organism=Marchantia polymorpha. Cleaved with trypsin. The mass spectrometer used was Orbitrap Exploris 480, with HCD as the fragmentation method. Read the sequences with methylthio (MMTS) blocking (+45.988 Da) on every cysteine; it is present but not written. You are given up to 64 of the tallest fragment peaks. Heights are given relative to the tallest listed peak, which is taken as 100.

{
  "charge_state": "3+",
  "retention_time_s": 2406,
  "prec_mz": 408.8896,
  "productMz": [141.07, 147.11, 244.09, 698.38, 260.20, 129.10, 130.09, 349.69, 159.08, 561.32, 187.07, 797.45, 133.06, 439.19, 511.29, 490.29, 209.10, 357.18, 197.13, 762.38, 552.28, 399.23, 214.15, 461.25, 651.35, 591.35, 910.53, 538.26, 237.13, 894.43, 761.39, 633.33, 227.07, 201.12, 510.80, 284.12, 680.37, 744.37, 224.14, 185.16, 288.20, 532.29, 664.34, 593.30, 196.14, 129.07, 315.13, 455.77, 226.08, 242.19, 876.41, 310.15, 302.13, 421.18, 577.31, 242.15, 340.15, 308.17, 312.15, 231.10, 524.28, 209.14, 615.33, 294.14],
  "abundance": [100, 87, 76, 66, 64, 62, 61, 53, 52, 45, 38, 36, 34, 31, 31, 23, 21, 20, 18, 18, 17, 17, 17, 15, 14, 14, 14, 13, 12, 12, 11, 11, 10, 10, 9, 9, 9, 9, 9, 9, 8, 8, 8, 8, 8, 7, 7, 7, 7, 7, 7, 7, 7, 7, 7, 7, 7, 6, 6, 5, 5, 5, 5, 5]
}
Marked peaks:
129.10	y1-H2O
130.09	y1-NH3
147.11	y1
159.08	a2
187.07	b2
209.10	int(HA)
214.15	int(QL-CO)
231.10	int(TE)
237.13	y4-NH3++
242.15	int(QL)
242.19	y2-H2O
244.09	int(DQ)
260.20	y2
284.12	int(ATE-H2O)
302.13	int(ATE)
308.17	int(VHA)
310.15	int(HAT)
315.13	b3
349.69	y6++
357.18	int(DQL)
399.23	y7++
439.19	int(HATE)
455.77	y8++
490.29	y4
510.80	y9-H2O++
511.29	y9-NH3++
561.32	y5
577.31	y10++
664.34	b6
680.37	y6-H2O
698.38	y6
797.45	y7
910.53	y8
Rank 1: ADQLVHATEIK [99%]
Mods: none | Elemental formula: C53H89N15O18 | Mass error: -3.3 ppm | Backbone bonds with an ion: 9 of 10 | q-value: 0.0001 | Observed mass: 1223.647 Da | Stretches of unproven order: T8-E9